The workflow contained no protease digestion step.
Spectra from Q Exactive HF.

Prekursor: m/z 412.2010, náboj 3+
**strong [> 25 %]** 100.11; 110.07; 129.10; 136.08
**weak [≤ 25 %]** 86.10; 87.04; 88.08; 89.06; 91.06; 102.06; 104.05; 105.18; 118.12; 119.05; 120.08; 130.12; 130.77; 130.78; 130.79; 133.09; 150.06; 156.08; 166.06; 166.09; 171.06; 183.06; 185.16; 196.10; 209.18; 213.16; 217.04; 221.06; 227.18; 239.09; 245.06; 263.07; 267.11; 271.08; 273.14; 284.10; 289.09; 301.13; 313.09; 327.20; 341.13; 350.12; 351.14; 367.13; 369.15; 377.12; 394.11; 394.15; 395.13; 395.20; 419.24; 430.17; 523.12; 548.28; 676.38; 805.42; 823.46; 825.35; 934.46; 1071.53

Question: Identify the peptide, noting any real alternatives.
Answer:
  YHEEKERLM | firm

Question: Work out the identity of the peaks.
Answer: 86.10 imm. L/I, 102.06 imm. E, 104.05 imm. M, 110.07 imm. H, 136.08 imm. Y, 150.06 y(1), 273.14 a(2), 301.13 b(2), 419.24 y(3), 430.17 b(3), 548.28 y(4), 676.38 y(5), 805.42 y(6), 934.46 y(7), 1071.53 y(8)

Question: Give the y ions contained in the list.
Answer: y1, y3, y4, y5, y6, y7 and y8.

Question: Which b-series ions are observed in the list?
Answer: b2 and b3.